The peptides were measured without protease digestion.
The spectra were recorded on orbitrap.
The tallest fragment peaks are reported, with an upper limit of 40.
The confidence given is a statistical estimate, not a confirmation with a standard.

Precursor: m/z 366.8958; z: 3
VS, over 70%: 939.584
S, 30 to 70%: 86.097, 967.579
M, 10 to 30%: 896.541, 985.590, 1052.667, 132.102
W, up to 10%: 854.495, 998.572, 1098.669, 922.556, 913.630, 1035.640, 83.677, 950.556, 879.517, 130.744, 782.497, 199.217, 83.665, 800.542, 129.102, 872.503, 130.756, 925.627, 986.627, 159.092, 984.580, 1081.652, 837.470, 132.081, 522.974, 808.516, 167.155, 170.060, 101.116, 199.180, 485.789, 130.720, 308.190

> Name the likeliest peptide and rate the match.
IIRKRDNAL, confident, 99%

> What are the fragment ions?
y1 = 132.10, y7 = 872.50, y8 = 985.59, b6 = 782.50, b7 = 896.54, b8 = 967.58, y7-H2O = 854.50, b7-NH3 = 879.52, b8-NH3 = 950.56, a2 = 199.18, a8 = 939.58, precursor = 1098.67, imm. L/I = 86.10

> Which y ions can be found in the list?
y1, y7 and y8.